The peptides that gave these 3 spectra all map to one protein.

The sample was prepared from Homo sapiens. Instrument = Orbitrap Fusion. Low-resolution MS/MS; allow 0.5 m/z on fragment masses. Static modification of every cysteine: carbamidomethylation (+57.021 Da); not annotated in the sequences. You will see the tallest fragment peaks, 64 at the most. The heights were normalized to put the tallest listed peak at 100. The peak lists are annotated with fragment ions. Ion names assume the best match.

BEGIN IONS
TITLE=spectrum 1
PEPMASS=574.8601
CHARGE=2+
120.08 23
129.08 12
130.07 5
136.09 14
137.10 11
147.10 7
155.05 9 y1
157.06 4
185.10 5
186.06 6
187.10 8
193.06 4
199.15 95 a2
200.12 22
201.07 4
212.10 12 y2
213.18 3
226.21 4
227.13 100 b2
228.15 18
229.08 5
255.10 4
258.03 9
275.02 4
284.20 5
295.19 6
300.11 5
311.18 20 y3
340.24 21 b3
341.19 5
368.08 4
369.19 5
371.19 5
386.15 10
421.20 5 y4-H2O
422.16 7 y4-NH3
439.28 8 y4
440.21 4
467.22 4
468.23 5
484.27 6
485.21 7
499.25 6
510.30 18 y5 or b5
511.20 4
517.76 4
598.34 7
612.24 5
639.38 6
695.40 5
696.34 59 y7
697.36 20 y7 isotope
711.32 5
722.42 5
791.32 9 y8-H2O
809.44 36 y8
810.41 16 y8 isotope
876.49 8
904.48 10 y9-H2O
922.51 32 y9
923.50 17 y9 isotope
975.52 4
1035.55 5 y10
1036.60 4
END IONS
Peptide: ILLLGEAQVGK(+8.01) (0.99)

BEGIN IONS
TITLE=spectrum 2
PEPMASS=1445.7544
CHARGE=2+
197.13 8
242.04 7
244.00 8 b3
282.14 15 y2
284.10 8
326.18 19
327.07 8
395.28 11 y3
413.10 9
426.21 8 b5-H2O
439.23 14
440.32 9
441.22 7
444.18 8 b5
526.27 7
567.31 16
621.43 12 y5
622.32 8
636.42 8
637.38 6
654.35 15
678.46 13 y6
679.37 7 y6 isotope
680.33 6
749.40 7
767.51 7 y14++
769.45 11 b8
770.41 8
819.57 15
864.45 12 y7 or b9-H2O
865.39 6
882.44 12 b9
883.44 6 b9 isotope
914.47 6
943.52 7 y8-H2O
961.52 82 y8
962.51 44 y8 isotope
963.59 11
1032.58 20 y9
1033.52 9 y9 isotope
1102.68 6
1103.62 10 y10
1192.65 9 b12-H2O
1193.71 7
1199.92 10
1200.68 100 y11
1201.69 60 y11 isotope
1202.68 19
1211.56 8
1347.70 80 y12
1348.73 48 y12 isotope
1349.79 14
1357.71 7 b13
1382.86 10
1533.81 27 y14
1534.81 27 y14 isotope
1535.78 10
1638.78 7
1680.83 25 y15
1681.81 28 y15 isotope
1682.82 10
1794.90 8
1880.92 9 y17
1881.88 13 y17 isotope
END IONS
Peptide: DGALSPVELQSLFSVFPAAPWGPELPR(+10.01) (0.99)

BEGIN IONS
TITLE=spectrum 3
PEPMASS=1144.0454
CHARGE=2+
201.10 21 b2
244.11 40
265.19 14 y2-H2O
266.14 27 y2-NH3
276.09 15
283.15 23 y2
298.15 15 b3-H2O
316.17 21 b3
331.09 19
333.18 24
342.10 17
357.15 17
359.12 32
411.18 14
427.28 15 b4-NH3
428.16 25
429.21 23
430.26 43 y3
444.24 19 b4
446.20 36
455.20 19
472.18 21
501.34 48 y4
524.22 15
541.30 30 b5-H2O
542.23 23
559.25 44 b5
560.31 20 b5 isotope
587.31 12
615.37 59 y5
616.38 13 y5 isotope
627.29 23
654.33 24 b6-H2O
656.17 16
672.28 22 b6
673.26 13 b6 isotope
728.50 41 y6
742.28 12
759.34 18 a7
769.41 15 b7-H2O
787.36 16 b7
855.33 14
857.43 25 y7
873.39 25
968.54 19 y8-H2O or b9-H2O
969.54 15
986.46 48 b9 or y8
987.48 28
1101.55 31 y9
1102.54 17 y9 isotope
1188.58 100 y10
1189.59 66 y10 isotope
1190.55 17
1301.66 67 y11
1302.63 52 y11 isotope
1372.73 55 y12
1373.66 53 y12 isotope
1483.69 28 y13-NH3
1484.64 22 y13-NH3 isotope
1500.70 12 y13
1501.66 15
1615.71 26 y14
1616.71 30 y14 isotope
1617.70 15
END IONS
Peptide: LSDQDLDQALSDEELNAFQK(+8.01) (0.99)

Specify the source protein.
Mitochondrial Rho GTPase 2 (RHOT2, Q8IXI1).

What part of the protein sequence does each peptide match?
ILLLGEAQVGK (7-17), LSDQDLDQALSDEELNAFQK (195-214), DGALSPVELQSLFSVFPAAPWGPELPR (321-347).

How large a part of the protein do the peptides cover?
Residue count: 58 covered of 618 total (9%).